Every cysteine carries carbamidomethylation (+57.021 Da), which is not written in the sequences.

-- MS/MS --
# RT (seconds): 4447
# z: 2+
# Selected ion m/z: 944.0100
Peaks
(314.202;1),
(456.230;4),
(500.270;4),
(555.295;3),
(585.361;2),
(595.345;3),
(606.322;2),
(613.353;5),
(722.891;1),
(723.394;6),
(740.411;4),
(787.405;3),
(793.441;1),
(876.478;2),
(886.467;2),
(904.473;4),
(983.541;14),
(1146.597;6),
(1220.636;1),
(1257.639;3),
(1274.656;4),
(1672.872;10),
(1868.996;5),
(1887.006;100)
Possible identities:
#1 TIVEGIQYPFAIVSHGR (prob. 99%)
Modifications: none
Chemical formula: C87H135N23O24
Bonds covered: 9 of 16
Precursor neutral mass: 1886.005 Da
Stretches of unproven order: T1-I2, P9-I12, S14-R17
Assignments:
314.202: b3
456.230: y4
500.270: b5
555.295: y5
585.361: a6
595.345: b6-H2O
613.353: b6
722.891: y13++
723.394: b7-H2O
787.405: y14++
876.478: a8
886.467: b8-H2O
904.473: b8
983.541: y9
1146.597: y10
1257.639: y11-NH3
1274.656: y11
1672.872: y15
1887.006: precursor

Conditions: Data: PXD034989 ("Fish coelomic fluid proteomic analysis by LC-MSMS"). Peptides were produced with trypsin as the protease. Measured on timsTOF Pro.